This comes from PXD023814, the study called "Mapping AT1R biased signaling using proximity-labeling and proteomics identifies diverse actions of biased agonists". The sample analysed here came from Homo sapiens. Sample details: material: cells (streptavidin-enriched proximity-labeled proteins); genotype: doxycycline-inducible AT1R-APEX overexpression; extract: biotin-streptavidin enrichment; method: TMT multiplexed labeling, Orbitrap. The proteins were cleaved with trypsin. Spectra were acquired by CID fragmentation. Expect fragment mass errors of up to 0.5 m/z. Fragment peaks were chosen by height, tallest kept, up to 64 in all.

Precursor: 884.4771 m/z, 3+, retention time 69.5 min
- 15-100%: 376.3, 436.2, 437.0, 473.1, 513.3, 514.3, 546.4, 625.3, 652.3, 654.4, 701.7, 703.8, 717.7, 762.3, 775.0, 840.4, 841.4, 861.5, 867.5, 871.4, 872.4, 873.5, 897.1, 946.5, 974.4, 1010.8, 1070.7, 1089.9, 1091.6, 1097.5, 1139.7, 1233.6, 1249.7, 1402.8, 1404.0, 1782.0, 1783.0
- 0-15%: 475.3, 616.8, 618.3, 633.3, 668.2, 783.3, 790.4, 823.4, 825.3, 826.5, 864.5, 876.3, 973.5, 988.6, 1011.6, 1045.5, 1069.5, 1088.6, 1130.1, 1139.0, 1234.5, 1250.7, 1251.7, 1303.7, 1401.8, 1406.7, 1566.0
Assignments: y1 at 376.3; y2 at 475.3; y3 at 546.4; y6 at 871.4; y6(2+) at 436.2; b3 at 513.3; b6 at 825.3; b7 at 988.6; b8 at 1045.5; b10(2+) at 652.3; b11 at 1401.8; b11(2+) at 701.7; b12(2+) at 783.3; b13(2+) at 840.4; b19(2+) at 1139.0; y9-NH3 at 1233.6; y13-H2O(2+) at 823.4; b3 13C at 514.3; y9-NH3 13C at 1234.5
Leading candidate: (tmt)-GLLPSQYGQEVYDTPPMAVK(tmt) (highly likely)
Molecular formula: C115[13C]8H193N25[15N]2O35S
Calculated monoisotopic mass: 2650.4082 Da
Mass error: +0.5 ppm
Matched intensity: 38%
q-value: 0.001
Protein match: Breast cancer anti-estrogen resistance protein 1 (BCAR1, P56945)
Organism: Homo sapiens
Measured neutral mass: 2650.409 Da
Residues whose order the peaks leave open: G1-L3, P4-Q6, Q9-E10, P15-M17